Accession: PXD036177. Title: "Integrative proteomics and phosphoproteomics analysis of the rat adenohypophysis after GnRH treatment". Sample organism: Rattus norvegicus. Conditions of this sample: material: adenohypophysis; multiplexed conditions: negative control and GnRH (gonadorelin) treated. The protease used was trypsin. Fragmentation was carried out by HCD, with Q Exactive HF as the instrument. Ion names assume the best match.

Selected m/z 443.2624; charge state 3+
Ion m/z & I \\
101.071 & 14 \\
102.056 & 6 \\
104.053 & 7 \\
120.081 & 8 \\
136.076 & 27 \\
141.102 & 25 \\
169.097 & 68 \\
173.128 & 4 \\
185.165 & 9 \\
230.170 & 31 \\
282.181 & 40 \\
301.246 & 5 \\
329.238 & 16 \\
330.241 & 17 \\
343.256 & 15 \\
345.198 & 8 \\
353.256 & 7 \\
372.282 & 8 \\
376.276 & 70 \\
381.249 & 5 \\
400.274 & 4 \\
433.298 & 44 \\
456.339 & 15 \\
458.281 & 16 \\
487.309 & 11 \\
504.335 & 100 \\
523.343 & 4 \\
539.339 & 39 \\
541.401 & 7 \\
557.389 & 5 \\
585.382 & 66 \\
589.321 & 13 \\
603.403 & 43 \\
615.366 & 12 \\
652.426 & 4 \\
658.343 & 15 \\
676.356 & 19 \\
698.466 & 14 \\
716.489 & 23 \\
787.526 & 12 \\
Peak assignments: 104.053 imm(M); 136.076 imm(Y); 230.170 intact tag; 345.198 b1; 376.276 y1; 458.281 b2; 539.339 y2; 589.321 b3; 652.426 y3; 658.343 b4-H2O; 676.356 b4
Proposed sequence: (tmt)-DIMSIYK(tmt)
Conf.: 0.95
Modifications: a TMT 6/10/11-plex tag on the N-terminus and a TMT 6/10/11-plex tag on K7
Theoretical neutral mass: 1326.7623 Da
Error: +2.3 ppm
Share of listed intensity explained: 29%
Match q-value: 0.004
Protein: Ubiquitin-conjugating enzyme E2 Z (Ube2z, Q3B7D1)
Location: 109-115
Precursor neutral mass: 1326.765 Da